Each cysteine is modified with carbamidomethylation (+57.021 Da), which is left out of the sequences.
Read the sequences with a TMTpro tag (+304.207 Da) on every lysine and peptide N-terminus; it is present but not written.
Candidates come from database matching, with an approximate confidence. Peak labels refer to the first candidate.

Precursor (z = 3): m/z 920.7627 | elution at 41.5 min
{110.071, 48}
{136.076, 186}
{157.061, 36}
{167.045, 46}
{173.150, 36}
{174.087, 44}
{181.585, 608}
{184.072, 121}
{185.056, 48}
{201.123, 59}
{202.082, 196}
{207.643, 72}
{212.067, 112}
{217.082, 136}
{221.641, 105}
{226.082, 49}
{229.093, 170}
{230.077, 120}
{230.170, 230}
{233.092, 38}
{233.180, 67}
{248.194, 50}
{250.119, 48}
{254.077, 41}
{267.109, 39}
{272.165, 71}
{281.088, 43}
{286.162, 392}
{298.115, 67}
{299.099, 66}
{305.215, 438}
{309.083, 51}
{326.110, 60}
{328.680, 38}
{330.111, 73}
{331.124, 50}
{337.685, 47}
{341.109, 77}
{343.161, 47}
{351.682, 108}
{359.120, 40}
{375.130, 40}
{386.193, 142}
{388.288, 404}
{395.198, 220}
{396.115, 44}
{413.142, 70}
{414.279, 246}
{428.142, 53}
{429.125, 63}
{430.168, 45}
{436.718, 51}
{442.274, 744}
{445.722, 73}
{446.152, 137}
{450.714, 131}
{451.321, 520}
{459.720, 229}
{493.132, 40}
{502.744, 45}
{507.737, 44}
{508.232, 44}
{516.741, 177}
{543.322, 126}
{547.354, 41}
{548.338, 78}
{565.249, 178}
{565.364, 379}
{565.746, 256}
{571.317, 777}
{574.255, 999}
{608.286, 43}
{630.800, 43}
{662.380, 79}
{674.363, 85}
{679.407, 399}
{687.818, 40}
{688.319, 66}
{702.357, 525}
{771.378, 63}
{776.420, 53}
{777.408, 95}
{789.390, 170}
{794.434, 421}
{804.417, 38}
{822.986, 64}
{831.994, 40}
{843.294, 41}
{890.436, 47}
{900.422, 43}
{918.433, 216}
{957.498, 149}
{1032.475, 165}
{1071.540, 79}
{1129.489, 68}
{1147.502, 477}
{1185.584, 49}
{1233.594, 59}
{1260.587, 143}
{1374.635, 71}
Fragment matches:
574.255: b7++
571.317: b2
442.274: b1
702.357: b3
451.321: y1
1147.502: b7
305.215: intact tag
794.434: y4
679.407: y3
286.162: b2++
565.364: y2
565.746: b7-NH3++
414.279: a1
459.720: b5++
395.198: b4++
918.433: b5
202.082: int NS
136.076: immonium Y
565.249: b7-H2O++
516.741: b6++
789.390: b4
229.093: int NN
1032.475: b6
957.498: y5
1260.587: b8
386.193: b4-H2O++
446.152: int SEND
217.082: int SE
450.714: b5-H2O++
543.322: a2
184.072: int NS-H2O
230.077: int ND
351.682: b3++
221.641: b1++
777.408: y4-NH3
674.363: a3
1071.540: y6
662.380: y3-NH3
548.338: y2-NH3
341.109: int END-H2O
1374.635: b9
1129.489: b7-H2O
688.319: b9++ iso1
771.378: b4-H2O
776.420: y4-H2O
331.124: int SEN
1185.584: y7
110.071: immonium H
343.161: int NDI
890.436: a5
430.168: int NSNN
174.087: int NS-CO
507.737: b6-H2O++
508.232: b6-NH3++
630.800: b8++
900.422: b5-H2O
547.354: y2-H2O
359.120: int END
687.818: b9++
Peptide: HEMSENDINSNNNYDNNK (0.99)
Elemental formula: C100[13C]14H176N30[15N]4O43S | Theoretical neutral mass: 2759.2702 Da | Precursor mass error: -1.4 ppm | Intensity explained: 78% | Backbone bonds with an ion: 16 of 17 | Organism: Plasmodium falciparum | Precursor neutral mass: 2759.266 Da | Residues whose order the peaks leave open: S10-N11

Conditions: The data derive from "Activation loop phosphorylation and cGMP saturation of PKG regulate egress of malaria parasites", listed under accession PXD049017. The origin of the sample is Plasmodium falciparum 3D7. Sample details: strain: 3D7; material: schizonts; treatment: compound 2 for 2 h then washout for 15 min; extract: phosphopeptides (SMOAC TiO2 and Fe-NTA), high pH reversed-phase fraction; tmt mix: PKG-GFP control, pkg T695A and pkg T695E lines (rapamycin treated), 3 biological x 2 technical replicates; fraction: 4. Peptides were generated by digestion with trypsin. Tandem mass spectra were obtained on Orbitrap Eclipse by means of HCD fragmentation.